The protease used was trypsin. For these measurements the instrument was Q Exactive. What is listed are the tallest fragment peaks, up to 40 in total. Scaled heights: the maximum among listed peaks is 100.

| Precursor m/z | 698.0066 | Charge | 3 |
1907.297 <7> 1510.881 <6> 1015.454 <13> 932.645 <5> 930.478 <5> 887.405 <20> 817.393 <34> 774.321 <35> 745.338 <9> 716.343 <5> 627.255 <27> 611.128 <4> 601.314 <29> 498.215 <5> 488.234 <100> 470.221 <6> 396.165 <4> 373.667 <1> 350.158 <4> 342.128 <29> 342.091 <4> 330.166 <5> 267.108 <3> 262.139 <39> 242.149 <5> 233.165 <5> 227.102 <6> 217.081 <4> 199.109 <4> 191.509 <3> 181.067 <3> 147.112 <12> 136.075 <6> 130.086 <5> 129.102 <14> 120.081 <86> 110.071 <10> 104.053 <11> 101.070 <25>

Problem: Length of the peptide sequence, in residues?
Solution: Residue count: 17.

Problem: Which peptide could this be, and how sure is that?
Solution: MTQHEFIQFLTDLPEDK (confidence 99%)

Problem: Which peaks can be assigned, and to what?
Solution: 488.234 is y4 | 120.081 is imm. F | 262.139 is y2 | 774.321 is b6 | 817.393 is y7 | 601.314 is y5 | 342.128 is int(PED) | 627.255 is b5 | 101.070 is imm. Q | 887.405 is b7 | 129.102 is y1-H2O | 1015.454 is b8 | 147.112 is y1 | 104.053 is imm. M | 110.071 is imm. H | 470.221 is y4-H2O | 227.102 is int(PE) | 330.166 is int(LTD) | 930.478 is y8 | 130.086 is y1-NH3 | 242.149 is int(IQ) | 498.215 is b4 | 716.343 is y6 | 217.081 is int(TD) | 199.109 is int(PE-CO) | 350.158 is y6-NH3++ | 267.108 is int(HE)

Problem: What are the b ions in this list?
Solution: b4, b5, b6, b7 and b8.